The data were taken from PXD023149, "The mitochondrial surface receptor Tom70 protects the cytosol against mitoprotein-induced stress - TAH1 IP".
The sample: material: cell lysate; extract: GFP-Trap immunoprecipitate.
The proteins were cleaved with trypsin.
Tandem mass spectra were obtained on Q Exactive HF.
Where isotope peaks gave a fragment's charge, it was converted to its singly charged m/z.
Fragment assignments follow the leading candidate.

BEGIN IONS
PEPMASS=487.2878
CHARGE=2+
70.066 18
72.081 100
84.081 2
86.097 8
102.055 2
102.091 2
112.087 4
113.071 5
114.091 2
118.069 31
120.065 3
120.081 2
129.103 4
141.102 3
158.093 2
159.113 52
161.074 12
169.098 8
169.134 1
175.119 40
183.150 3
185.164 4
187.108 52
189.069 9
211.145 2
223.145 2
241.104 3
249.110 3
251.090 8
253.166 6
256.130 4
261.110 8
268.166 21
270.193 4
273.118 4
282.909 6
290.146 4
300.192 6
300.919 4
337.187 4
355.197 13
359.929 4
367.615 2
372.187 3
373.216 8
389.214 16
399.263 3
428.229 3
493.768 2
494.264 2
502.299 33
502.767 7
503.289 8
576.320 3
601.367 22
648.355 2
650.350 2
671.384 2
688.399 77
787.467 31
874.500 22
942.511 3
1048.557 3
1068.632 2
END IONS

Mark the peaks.
72.08 [immonium V]; 688.40 [y6]; 159.11 [a2]; 187.11 [b2]; 175.12 [y1]; 502.30 [y4]; 787.47 [y7]; 874.50 [y8]; 601.37 [y5]; 268.17 [b3-H2O]; 389.21 [y3]; 355.20 [b4-H2O]; 169.10 [b2-H2O]; 86.10 [immonium L/I]; 300.19 [int. SVL]; 112.09 [immonium R-NH3]; 290.15 [y2]; 273.12 [y2-NH3]; 372.19 [y3-NH3]; 399.26 [int. VSVL]; 158.09 [y1-NH3]

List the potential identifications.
{"VSVSVLVDR": "99%"}